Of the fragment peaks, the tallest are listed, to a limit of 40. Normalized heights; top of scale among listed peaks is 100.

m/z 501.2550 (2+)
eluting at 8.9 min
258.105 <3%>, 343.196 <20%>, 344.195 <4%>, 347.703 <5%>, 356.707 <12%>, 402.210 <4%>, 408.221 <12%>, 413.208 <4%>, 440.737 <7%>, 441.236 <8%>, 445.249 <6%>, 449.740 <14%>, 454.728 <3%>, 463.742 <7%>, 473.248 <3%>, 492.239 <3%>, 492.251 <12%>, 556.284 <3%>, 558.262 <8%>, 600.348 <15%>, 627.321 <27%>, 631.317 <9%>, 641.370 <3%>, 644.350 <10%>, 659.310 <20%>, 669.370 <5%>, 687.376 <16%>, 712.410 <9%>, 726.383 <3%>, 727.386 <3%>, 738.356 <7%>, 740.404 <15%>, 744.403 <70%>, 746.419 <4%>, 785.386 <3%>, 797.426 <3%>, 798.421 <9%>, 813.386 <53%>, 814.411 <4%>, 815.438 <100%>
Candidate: GEAGSRTPGLG, 0.99
Molecular formula: C40H68N14O16 | Calculated mass: 1000.4938 Da | Precursor error: +1.7 ppm | Bond coverage: 8 of 10 | Protein: Inactive pancreatic lipase-related protein 1 (Pnliprp1, Q5BKQ4) | Protein positions: 178-188 | Order not fixed by the main ion series: G1-E2, P8-G9
Interpreted peaks:
258.105 <3%> (b3), 343.196 <20%> (y4), 344.195 <4%> (y7++), 347.703 <5%> (unknown), 356.707 <12%> (unknown), 402.210 <4%> (GSRT internal), 408.221 <12%> (y9++), 413.208 <4%> (unknown), 440.737 <7%> (unknown), 441.236 <8%> (unknown), 445.249 <6%> (unknown), 449.740 <14%> (unknown), 454.728 <3%> (b10-H2O++), 463.742 <7%> (b10++), 473.248 <3%> (unknown), 492.239 <3%> (unknown), 492.251 <12%> (p-H2O++), 556.284 <3%> (unknown), 558.262 <8%> (b6), 600.348 <15%> (y6), 627.321 <27%> (unknown), 631.317 <9%> (a7), 641.370 <3%> (unknown), 644.350 <10%> (unknown), 659.310 <20%> (b7), 669.370 <5%> (y7-H2O), 687.376 <16%> (y7), 712.410 <9%> (unknown), 726.383 <3%> (y8-H2O), 727.386 <3%> (y8-NH3), 738.356 <7%> (b8-H2O), 740.404 <15%> (unknown), 744.403 <70%> (y8), 746.419 <4%> (unknown), 785.386 <3%> (a9), 797.426 <3%> (y9-H2O), 798.421 <9%> (y9-NH3), 813.386 <53%> (b9), 814.411 <4%> (unknown), 815.438 <100%> (y9)

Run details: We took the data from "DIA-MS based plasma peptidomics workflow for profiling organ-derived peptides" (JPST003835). Sample species: Mus musculus. Sample details: material: pancreas; extract: endogenous peptide extract. No protease step here; the peptides were measured undigested. Data acquired on timsTOF HT.